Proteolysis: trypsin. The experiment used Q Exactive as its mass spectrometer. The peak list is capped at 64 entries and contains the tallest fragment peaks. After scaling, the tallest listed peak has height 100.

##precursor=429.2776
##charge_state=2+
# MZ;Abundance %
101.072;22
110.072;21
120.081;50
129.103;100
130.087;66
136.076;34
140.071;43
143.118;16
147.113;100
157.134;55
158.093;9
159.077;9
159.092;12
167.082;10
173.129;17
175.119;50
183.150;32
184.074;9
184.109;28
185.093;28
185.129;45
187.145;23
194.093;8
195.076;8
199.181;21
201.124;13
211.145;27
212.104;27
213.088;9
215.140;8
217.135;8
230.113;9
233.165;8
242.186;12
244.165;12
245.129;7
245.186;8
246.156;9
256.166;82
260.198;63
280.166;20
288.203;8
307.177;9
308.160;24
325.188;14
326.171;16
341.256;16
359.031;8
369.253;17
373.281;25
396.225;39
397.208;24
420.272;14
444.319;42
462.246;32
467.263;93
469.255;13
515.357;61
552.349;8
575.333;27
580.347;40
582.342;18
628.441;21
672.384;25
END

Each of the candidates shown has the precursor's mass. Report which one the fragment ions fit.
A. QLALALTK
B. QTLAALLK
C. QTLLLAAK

Choose B, QTLAALLK. b and y ions with a match: 1 for A, 7 for B and 4 for C.

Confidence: very strong
Explained peaks: 147.113 (y1), 129.103 (y1-H2O), 467.263 (b5-H2O), 256.166 (internal-LAA), 130.087 (y1-NH3), 260.198 (y2), 515.357 (y5), 444.319 (y4), 580.347 (b6-H2O), 396.225 (b4-H2O), 212.104 (b2-H2O), 373.281 (y3), 397.208 (b4-NH3), 101.072 (a1), 628.441 (y6), 369.253 (internal-LAAL), 326.171 (b3-NH3), 325.188 (b3-H2O), 420.272 (p-H2O 2+), 242.186 (y2-H2O), 230.113 (b2), 213.088 (b2-NH3)